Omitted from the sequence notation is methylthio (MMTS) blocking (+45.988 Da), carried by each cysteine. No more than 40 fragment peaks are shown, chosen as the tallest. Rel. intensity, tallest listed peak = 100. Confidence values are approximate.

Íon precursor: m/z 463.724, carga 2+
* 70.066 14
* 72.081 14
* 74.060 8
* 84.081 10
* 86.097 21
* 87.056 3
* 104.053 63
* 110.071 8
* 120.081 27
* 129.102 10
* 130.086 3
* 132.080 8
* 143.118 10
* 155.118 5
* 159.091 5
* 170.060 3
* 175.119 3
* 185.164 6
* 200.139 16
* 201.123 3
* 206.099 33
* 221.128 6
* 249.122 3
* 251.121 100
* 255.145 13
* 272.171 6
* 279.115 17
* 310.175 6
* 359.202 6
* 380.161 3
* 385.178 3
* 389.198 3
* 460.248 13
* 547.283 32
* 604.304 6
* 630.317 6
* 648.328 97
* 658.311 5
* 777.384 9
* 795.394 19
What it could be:
  MFTSTSPR, 99%
Modifications: none
Molecular formula: C39H63N11O13S
Calculated monoisotopic mass: 925.4328 Da
Intensity explained: 72%
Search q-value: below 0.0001
Protein match: Dicarboxylic amino acid permease (DIP5, P53388)
Location: 8-15
Organism: Saccharomyces cerevisiae
Residues the ladder does not order: none
What each peak is:
imm(P) 70.066
imm(T) 74.060
imm(M) 104.053
imm(F) 120.081
y1 175.119
FT-CO internal 221.128
FT internal 249.122
a2 251.121
y2-NH3 255.145
y2 272.171
b2 279.115
y3 359.202
b3 380.161
y7-H2O(2+) 389.198
y4 460.248
y5 547.283
y6-H2O 630.317
y6 648.328
y7-H2O 777.384
y7 795.394

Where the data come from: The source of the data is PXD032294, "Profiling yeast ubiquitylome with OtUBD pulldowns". Sample: Saccharomyces cerevisiae. Experimental condition: material: whole cell lysate, affinity pulldown eluate; medium: YPD; time: mid-exponential phase. Digestion of the proteins employed trypsin. Instrument of acquisition: Q Exactive.